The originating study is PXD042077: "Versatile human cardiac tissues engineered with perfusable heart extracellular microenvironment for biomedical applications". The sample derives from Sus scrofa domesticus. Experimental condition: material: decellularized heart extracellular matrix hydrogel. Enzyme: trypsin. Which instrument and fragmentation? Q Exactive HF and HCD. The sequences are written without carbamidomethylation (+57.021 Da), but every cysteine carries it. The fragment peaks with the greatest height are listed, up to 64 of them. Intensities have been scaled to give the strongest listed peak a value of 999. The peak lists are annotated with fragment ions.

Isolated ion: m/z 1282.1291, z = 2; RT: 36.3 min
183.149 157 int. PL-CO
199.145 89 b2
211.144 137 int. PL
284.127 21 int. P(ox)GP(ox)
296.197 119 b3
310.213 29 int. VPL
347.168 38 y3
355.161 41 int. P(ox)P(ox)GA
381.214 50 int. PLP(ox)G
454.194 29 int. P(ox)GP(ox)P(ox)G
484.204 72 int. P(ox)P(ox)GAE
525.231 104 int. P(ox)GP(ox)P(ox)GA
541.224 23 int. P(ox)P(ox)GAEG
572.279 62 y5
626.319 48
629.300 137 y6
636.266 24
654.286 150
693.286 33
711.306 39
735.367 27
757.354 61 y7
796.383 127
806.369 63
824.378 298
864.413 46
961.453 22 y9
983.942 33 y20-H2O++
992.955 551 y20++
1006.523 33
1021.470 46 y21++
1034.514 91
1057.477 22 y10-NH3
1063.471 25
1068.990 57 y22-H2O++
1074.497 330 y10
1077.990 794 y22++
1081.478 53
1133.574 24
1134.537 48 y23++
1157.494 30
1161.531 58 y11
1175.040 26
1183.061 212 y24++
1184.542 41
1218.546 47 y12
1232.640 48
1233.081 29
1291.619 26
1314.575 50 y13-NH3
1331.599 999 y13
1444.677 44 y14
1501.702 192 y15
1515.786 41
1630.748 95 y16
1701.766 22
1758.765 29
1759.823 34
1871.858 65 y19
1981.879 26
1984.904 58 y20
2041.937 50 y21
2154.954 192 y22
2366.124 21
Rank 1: VVPLP(ox)GP(ox)P(ox)GAEGLP(ox)GSP(ox)GFQGPQGDR
Est. probability: 0.75
Measured neutral mass: 2562.244 Da